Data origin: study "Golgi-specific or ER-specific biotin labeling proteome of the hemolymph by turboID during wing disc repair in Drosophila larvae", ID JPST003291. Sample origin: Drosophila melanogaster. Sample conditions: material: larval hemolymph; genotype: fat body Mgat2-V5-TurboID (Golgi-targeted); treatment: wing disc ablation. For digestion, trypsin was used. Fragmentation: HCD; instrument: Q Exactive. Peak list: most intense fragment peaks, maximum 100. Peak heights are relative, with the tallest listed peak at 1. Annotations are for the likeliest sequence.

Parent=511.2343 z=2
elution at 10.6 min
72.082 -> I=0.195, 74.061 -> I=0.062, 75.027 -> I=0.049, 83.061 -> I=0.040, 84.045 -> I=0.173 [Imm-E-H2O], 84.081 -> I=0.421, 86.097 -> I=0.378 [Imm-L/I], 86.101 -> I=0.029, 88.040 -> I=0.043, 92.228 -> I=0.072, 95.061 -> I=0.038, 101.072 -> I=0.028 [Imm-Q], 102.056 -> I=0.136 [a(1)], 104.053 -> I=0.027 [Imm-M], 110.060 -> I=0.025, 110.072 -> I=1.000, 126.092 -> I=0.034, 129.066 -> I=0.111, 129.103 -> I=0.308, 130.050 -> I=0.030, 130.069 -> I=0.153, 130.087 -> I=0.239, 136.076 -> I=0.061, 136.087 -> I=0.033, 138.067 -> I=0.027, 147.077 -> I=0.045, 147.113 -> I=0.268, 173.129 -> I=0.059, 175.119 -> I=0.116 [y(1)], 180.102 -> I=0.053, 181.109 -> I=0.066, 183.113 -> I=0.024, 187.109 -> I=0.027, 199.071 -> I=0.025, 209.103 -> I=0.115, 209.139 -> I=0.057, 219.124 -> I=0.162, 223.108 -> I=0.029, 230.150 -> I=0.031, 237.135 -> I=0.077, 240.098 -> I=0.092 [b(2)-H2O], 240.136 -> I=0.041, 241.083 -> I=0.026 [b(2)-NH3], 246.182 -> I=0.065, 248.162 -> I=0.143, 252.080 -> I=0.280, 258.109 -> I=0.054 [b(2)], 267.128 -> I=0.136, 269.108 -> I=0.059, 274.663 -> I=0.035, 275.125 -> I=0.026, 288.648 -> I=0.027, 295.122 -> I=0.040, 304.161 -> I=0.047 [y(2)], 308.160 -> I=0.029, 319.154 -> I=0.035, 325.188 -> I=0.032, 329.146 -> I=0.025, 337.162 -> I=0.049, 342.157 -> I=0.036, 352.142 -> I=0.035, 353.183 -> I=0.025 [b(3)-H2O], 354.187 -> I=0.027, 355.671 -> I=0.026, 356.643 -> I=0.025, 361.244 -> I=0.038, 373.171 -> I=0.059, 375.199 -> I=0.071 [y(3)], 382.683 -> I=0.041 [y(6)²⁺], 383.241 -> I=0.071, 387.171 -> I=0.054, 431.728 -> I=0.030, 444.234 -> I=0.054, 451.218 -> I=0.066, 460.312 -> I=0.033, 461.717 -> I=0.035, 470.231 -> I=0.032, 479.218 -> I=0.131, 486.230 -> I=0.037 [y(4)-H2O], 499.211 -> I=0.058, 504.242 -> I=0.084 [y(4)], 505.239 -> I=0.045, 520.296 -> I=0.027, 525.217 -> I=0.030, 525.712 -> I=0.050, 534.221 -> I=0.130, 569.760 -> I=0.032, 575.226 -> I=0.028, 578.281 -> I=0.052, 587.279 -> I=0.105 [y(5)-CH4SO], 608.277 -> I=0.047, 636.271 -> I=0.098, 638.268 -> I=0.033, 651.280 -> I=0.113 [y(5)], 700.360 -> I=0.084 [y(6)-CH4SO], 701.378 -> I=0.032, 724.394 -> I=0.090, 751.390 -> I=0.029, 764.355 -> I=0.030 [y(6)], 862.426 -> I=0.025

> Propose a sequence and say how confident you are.
EQIM[Oxidation]EAER
Confidence in the match: 99%

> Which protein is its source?
Adenosine deaminase (Adgf-D, Q9VFS1), residues 32 to 39.

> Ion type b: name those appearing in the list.
b2.

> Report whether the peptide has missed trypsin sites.
No site was missed.

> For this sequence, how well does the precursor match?
Theoretical m/z 511.2346; mass error -0.6 ppm.